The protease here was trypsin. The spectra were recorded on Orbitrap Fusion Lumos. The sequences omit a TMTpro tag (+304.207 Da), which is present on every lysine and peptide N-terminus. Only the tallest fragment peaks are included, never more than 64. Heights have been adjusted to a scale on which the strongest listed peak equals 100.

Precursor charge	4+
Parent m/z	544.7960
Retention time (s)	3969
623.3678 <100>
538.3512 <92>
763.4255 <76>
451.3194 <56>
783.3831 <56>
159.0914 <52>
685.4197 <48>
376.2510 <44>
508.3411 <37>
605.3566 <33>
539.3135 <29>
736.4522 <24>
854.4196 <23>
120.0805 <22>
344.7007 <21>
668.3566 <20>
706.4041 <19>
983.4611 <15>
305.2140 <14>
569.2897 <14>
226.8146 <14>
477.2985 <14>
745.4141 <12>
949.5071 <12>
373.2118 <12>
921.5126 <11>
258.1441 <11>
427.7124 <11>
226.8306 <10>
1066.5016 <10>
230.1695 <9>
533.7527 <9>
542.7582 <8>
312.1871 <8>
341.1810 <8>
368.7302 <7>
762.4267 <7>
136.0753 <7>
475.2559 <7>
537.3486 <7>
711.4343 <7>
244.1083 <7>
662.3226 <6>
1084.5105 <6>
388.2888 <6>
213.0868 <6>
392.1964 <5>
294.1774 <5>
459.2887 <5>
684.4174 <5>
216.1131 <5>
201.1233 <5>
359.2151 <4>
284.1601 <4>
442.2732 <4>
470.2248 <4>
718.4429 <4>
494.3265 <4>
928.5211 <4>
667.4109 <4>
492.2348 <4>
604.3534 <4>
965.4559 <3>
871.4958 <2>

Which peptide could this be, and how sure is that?
AYEDAETVTGVIN(+0.98)GK (prob. 0.99)

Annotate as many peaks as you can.
136.0753 → immonium Y
201.1233 → TV internal
258.1441 → VTG internal
305.2140 → intact tag
312.1871 → y3^2+
368.7302 → y4^2+
376.2510 → b1
451.3194 → y1
508.3411 → y2
539.3135 → b2
605.3566 → y3-H2O
623.3678 → y3
668.3566 → b3
718.4429 → y4-H2O
736.4522 → y4
783.3831 → b4
854.4196 → b5
965.4559 → b6-H2O
983.4611 → b6
1066.5016 → b7-H2O
1084.5105 → b7

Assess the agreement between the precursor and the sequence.
That is an error of -0.3 ppm, since the calculated m/z is 544.7962.

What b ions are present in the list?
b1, b2, b3, b4, b5, b6 and b7.

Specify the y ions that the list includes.
y1, y2, y3 and y4.